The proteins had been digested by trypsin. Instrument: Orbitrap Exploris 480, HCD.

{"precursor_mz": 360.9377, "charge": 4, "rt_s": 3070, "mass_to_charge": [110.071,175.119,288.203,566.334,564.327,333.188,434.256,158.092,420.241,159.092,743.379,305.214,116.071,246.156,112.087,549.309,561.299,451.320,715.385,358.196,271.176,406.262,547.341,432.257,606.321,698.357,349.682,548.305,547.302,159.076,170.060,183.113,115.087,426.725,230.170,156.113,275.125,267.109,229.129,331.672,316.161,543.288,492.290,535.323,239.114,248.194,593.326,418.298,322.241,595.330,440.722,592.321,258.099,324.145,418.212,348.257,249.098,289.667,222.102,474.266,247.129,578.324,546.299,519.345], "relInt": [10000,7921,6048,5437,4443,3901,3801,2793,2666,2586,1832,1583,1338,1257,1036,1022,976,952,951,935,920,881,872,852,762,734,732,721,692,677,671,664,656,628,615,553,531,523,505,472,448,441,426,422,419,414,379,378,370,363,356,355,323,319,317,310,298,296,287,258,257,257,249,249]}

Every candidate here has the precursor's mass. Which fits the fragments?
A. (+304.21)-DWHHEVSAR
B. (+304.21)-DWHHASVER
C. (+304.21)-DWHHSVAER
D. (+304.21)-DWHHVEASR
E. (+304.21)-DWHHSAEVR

Candidate A.

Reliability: 99%
Peak assignments: 110.071 immonium H; 175.119 y1; 333.188 y3; 158.092 y1-NH3; 420.241 b1; 159.092 immonium W; 743.379 b3; 305.214 tag ion; 246.156 y2; 112.087 immonium R-NH3; 561.299 y5; 715.385 a3; 432.257 y4; 606.321 b2; 698.357 y6; 349.682 y6(2+); 159.076 int(SA); 275.125 int(HH); 267.109 int(HE); 229.129 y2-NH3; 316.161 y3-NH3; 543.288 y5-H2O; 239.114 int(HE-CO); 440.722 b4(2+); 324.145 int(WH); 418.212 y7(2+); 249.098 int(HE-H2O); 247.129 int(HH-CO); 578.324 a2